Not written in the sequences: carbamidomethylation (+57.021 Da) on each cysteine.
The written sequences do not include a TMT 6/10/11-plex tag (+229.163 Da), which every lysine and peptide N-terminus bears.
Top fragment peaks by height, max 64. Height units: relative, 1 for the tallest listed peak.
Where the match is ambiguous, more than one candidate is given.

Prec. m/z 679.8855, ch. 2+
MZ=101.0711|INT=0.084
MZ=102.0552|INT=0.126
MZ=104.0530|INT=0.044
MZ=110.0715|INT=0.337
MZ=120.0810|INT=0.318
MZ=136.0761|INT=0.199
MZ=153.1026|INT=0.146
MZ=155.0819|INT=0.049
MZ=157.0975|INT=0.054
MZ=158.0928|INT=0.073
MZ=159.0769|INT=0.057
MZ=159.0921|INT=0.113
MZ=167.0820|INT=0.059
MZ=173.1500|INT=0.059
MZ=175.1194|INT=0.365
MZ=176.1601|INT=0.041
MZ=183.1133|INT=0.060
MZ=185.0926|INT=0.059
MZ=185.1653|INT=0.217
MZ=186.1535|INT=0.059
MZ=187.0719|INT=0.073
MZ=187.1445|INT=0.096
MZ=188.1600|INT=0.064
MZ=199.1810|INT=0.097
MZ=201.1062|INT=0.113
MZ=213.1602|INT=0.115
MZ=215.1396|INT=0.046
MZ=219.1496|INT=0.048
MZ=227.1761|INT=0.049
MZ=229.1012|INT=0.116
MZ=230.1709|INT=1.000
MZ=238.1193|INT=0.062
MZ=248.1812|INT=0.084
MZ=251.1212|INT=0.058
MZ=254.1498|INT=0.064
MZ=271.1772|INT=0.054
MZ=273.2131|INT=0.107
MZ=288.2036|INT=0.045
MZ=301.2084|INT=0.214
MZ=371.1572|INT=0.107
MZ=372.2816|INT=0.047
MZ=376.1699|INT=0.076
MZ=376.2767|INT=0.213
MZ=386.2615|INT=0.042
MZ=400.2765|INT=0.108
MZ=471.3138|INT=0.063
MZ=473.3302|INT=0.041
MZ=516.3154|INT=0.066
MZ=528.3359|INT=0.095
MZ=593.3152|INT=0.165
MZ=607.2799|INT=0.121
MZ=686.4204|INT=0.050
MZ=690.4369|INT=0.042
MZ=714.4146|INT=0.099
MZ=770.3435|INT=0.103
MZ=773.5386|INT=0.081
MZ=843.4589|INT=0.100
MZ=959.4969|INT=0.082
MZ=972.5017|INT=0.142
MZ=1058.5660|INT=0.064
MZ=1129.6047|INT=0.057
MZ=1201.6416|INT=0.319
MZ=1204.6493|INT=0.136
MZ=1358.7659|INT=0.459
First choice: AVAGWEEVLR 99%
PTMs: only the fixed ones
Monoisotopic mass: 1357.7557 Da
Error: +0.6 ppm
Share of listed intensity explained: 44%
Bond coverage: 9 of 9
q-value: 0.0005
Species: Homo sapiens
Precursor neutral mass: 1357.756 Da
Order taken from the database: none
Peak assignments: 102.0552 is imm. E, 158.0928 is y1-17, 159.0921 is imm. W, 175.1194 is y1, 230.1709 is tag ion, 271.1772 is y2-17, 273.2131 is a1, 288.2036 is y2, 301.2084 is b1, 372.2816 is a2, 400.2765 is b2, 471.3138 is b3, 516.3154 is y4, 528.3359 is b4, 686.4204 is a5, 714.4146 is b5, 843.4589 is b6, 959.4969 is y8, 972.5017 is b7, 1058.5660 is y9, 1358.7659 is precursor

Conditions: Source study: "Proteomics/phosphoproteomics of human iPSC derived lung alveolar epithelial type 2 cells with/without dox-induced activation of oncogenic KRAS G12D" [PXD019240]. The sample material stems from Homo sapiens. Human iPSC-derived alveolar epithelial type 2 cells (iAEC2s) engineered with a doxycycline-inducible oncogenic KRAS G12D cassette were used to model the earliest events of lung adenocarcinoma initiation. Dox-exposed and vehicle-exposed cells were compared by TMT-labelled deep proteomics and phosphoproteomics; all eight samples were pooled in one TMT set, so every run holds both conditions. Recorded for this sample: strain: iPSC line with NKX2-1 GFP and SFTPC tdTomato reporters; material: iPSC-derived alveolar epithelial type 2 cells; genotype: doxycycline-inducible KRAS G12D in AAVS1; extract: whole proteome; tmt mix: doxycycline vs vehicle. The digest was prepared with trypsin. The data come from Q Exactive HF-X. Fragment m/z values are singly charged equivalents where a charge could be assigned, and as recorded otherwise.